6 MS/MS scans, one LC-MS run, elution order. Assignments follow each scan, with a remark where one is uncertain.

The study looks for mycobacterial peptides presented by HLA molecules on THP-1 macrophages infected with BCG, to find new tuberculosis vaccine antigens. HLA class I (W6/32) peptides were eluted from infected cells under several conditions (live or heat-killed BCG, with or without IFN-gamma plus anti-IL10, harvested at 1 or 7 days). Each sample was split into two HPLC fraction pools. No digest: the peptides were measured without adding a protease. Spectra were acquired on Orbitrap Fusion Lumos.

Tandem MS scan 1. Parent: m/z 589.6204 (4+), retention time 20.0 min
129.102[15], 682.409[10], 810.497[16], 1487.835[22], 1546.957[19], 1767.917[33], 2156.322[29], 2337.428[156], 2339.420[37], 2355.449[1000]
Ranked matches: {"AKKRKKKSYTTPKKNKHKR": "60%", "something else": "40%"}
Fragment matches: y5 = 682.41 | y6 = 810.50 | y12 = 1487.84 | y17 = 2156.32 | parent = 2355.45

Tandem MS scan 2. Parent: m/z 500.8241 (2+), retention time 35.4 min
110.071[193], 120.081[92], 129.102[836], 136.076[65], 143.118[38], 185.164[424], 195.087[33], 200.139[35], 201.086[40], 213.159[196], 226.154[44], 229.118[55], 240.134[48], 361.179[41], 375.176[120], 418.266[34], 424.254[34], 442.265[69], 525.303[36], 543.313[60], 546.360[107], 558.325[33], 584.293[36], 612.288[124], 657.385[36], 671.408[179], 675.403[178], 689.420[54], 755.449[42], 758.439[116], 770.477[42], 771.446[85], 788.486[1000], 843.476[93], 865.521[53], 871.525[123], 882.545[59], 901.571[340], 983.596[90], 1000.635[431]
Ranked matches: {"VILEKATKV": "98%"}
Fragment matches: a2 = 185.16 | int KA = 200.14 | b2 = 213.16 | y4 = 418.27 | int LEKA = 442.27 | y5 = 546.36 | y6 = 675.40 | y7-H2O = 770.48 | y7 = 788.49 | y8 = 901.57 | parent = 1000.64

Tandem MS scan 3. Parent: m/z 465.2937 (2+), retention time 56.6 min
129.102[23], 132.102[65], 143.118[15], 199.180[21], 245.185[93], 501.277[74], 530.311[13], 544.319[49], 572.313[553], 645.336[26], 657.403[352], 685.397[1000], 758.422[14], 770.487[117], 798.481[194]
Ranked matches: {"RATTAALLL": "90%"}
Fragment matches: y1 = 132.10 | y2 = 245.19 | b5 = 501.28 | a6 = 544.32 | b6 = 572.31 | a7 = 657.40 | b7 = 685.40 | a8 = 770.49 | b8 = 798.48

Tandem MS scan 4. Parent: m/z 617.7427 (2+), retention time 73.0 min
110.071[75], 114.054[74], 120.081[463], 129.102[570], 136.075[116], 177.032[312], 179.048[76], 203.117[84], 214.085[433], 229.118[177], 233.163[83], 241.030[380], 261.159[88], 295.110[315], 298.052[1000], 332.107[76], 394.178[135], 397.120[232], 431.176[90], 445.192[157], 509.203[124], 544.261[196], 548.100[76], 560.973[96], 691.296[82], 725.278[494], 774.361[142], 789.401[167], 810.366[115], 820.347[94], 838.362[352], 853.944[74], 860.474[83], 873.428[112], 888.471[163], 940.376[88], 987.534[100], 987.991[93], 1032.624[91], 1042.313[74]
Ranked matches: not identified

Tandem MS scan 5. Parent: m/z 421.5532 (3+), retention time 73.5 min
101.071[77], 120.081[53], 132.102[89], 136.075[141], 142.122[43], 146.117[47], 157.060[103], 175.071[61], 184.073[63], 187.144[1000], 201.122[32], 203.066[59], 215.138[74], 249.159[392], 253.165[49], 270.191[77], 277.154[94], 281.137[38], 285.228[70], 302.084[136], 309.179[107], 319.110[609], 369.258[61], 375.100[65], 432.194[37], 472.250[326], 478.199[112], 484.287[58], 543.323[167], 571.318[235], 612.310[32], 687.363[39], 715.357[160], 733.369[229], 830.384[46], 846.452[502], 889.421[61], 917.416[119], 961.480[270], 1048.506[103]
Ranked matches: no confident match

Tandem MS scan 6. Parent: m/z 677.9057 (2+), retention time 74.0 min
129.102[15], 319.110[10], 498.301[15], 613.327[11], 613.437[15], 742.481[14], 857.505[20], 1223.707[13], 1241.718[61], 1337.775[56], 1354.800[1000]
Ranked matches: {"RLIDDEVRILI": "90%"}
Fragment matches: b4 = 498.30 | b5 = 613.33 | y5 = 613.44 | y6 = 742.48 | y7 = 857.51 | b10 = 1223.71 | parent = 1354.80